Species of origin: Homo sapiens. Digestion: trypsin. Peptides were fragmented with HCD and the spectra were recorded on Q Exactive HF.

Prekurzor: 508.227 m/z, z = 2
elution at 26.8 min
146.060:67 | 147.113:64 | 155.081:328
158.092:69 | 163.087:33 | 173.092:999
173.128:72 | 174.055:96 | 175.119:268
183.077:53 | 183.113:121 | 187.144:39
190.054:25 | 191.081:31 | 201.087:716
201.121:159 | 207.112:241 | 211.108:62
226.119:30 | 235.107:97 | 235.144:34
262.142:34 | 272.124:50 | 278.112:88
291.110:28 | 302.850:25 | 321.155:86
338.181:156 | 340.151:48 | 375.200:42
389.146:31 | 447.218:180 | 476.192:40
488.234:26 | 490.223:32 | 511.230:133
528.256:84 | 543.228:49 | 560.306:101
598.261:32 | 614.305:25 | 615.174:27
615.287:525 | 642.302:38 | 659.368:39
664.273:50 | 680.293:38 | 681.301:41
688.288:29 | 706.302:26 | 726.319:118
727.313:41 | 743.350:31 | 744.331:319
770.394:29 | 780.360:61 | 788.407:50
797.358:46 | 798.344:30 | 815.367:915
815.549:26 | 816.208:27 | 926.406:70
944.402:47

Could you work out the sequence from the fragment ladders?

The precursor ion (m/z 508.227, charge 2+) has a neutral mass of 1014.439 Da.

y series, reading in from the C-terminus, initial value water plus a proton (19.018):
y1 175.119: +156.101 = R
y2 338.181: +163.062 = Y
y3 528.256: +190.075 = W(+3.99)
y4 615.287: +87.031 = S
y5 744.331: +129.044 = E
y6 815.367: +71.036 = A
y7 944.402: +129.035 = E
MH+ exceeds the last y ion by 71.04, corresponding to A

We read the b series from the N-terminus, starting from a proton (1.007):
b2 201.087: +200.080 = a gap consistent with A + E, or C + P
b3 272.124: +71.037 = A

Result: AEAESW(kyn)YR, 1014.441 Da (calculated).

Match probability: 0.90
Ions assigned: 158.092 is y1-NH3, 173.092 is a2, 175.119 is y1, 183.077 is b2-H2O, 201.087 is b2, 272.124 is b3, 278.112 is internal SW(kyn), 321.155 is y2-NH3, 338.181 is y2, 511.230 is y3-NH3, 528.256 is y3, 598.261 is y4-NH3, 615.287 is y4, 726.319 is y5-H2O, 744.331 is y5, 797.358 is y6-H2O, 798.344 is y6-NH3, 815.367 is y6, 926.406 is y7-H2O, 944.402 is y7